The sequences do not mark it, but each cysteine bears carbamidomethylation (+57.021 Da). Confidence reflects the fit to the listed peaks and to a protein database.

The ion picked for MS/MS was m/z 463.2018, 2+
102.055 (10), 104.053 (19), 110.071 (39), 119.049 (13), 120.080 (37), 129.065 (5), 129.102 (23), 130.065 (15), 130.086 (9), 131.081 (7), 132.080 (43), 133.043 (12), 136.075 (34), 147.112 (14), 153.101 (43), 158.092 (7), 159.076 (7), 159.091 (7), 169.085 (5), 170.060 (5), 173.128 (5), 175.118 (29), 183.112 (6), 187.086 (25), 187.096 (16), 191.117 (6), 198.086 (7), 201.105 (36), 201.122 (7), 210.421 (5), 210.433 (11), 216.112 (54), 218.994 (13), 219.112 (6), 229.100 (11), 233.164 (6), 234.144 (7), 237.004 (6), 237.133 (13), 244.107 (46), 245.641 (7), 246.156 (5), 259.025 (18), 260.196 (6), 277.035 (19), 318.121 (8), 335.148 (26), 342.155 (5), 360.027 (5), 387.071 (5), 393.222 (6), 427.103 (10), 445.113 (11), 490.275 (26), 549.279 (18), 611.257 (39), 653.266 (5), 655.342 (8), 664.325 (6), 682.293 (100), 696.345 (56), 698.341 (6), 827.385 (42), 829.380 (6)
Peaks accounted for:
ion	m/z
y1+ +R	175.118
y2+ +C	335.148
y4+ +FE	611.257
y5+ +A	682.293
b2+ +GW	244.107
y1-NH3+	158.092
y2-NH3+	318.121
a2+	216.112
imm(E)	102.055
imm(F)	120.080
imm(C(cam))	133.043
imm(W)	159.091
Likeliest peptide: GWAFECR (prob. 90%)
Mass error: -2.3 ppm
Share of listed intensity explained: 34%
Bonds covered: 4 of 6

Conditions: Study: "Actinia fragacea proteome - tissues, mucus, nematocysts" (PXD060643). Sampled organism(s): Actinia fragacea. Proteolytic enzyme: trypsin. Instrument = Q Exactive HF; fragmentation = HCD.